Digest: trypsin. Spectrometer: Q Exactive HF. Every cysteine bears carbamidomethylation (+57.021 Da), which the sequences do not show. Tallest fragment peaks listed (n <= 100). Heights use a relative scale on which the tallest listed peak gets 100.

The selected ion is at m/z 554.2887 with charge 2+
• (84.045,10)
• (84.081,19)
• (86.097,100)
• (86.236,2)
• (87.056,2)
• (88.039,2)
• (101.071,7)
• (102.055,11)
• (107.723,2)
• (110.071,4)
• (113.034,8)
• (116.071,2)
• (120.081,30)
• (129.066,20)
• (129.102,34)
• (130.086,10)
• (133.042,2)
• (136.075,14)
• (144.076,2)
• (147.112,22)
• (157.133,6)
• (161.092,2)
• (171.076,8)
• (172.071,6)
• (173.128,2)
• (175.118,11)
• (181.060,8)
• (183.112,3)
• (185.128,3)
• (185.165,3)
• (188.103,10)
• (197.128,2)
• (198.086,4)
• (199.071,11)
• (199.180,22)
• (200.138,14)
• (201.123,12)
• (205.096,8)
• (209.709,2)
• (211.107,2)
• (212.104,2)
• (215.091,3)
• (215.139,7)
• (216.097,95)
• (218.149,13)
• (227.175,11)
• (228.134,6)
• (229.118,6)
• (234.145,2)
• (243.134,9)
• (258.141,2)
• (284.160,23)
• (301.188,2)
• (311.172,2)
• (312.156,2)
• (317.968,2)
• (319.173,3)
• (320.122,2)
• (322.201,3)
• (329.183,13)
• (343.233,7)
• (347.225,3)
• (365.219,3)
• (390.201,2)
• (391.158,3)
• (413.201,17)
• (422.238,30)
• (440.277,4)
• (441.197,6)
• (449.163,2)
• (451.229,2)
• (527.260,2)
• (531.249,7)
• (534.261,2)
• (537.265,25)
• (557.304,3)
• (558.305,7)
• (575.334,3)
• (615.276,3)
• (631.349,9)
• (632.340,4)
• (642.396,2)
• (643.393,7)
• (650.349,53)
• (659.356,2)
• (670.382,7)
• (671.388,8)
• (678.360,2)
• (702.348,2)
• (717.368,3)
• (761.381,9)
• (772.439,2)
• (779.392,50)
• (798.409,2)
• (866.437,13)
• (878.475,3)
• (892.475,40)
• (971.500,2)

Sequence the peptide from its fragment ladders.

The precursor m/z of 554.2887 at charge 2+ translates to a neutral mass of 1106.563 Da.

y ladder (C-terminus first), start = water + proton (19.018):
y1 147.112: +128.094 = K
y2 218.149: +71.037 = A
y3 365.219: +147.070 = F
y4 422.238: +57.019 = G
y5 537.265: +115.027 = D
y6 650.349: +113.084 = L/I
y7 779.392: +129.043 = E
y8 892.475: +113.083 = L/I
Remaining mass between the last y ion and MH+: 215.10 = maybe N + T, or Q + S; order not shown

b series read N-terminus first; origin at a proton (1.007):
b2 216.097: +215.090 = maybe N + T, or Q + S; order not shown
b3 329.183: +113.086 = L/I

Sequence with mass gaps: [gap 215.090]LELDGFAK. L is written for L/I.

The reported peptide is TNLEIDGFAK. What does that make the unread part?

The gap of 215.090 is TN, calculated 215.091.
Whole peptide: calculated 1106.561 Da, measured 1106.563.

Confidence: 99%
Identified fragments: 86.097 is immonium L/I; 216.097 is b2; 650.349 is y6; 779.392 is y7; 892.475 is y8; 129.102 is y1-H2O; 422.238 is y4; 120.081 is immonium F; 537.265 is y5; 147.112 is y1; 84.081 is immonium K-NH3; 200.138 is y2-H2O; 329.183 is b3; 218.149 is y2; 201.123 is y2-NH3; 199.071 is b2-NH3; 102.055 is immonium E; 130.086 is y1-NH3; 84.045 is immonium E-H2O; 188.103 is a2; 761.381 is y7-H2O; 243.134 is internal LE; 205.096 is internal GF; 215.139 is internal LE-CO; 229.118 is internal ID; 228.134 is internal NL; 441.197 is b4-NH3; 198.086 is b2-H2O; 632.340 is y6-H2O; 365.219 is y3; 391.158 is internal DGFA; 312.156 is b3-NH3; 390.201 is y7^2; 311.172 is b3-H2O; 320.122 is internal DGF; 301.188 is a3; 87.056 is immonium N; 88.039 is immonium D